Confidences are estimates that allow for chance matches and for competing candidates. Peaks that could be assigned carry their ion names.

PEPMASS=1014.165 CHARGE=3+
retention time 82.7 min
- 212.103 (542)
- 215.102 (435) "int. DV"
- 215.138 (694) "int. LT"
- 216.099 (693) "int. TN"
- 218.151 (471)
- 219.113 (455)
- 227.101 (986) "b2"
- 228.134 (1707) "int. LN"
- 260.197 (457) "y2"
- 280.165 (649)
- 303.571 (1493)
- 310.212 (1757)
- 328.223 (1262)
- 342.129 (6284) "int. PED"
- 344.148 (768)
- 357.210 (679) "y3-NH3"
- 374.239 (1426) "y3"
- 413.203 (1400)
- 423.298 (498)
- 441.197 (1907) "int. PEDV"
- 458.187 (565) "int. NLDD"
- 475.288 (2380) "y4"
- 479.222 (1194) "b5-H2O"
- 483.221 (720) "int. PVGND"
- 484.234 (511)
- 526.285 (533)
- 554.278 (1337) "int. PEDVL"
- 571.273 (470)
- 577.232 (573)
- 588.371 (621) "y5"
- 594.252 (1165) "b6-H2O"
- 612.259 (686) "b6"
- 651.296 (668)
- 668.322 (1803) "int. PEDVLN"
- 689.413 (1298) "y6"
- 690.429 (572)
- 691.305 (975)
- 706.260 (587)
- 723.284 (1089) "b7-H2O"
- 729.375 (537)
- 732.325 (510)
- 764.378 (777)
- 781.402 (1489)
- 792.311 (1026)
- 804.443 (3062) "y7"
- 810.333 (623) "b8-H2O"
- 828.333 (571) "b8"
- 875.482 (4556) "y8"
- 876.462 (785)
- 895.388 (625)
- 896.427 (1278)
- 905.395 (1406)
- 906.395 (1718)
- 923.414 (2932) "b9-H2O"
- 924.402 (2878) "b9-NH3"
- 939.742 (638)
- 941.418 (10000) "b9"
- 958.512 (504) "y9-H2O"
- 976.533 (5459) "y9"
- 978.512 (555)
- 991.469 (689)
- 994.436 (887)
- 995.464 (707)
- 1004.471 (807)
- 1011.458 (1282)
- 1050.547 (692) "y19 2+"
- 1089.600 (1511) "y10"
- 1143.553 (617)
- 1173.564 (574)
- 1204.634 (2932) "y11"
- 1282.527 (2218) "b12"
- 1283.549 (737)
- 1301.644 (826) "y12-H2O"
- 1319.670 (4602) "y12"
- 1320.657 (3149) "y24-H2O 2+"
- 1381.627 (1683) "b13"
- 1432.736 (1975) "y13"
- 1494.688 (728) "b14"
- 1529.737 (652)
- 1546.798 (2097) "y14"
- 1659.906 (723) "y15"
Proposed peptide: EPVGNDESIPEDVLNLDDLTADTLTNLK 99%
Modified residues: none
Chemical formula: C129H210N32O52
Monoisotopic mass: 3039.4772 Da
Bonds covered: 19 of 27

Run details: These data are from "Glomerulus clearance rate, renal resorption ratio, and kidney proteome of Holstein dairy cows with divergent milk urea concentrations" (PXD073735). The sample derives from Bos taurus. Sample details: strain: German Holstein; material: kidney cortex and medulla; medium: total mixed ration, 15% crude protein. Proteins were proteolysed with trypsin. Measurements were performed with Q Exactive HF as the instrument.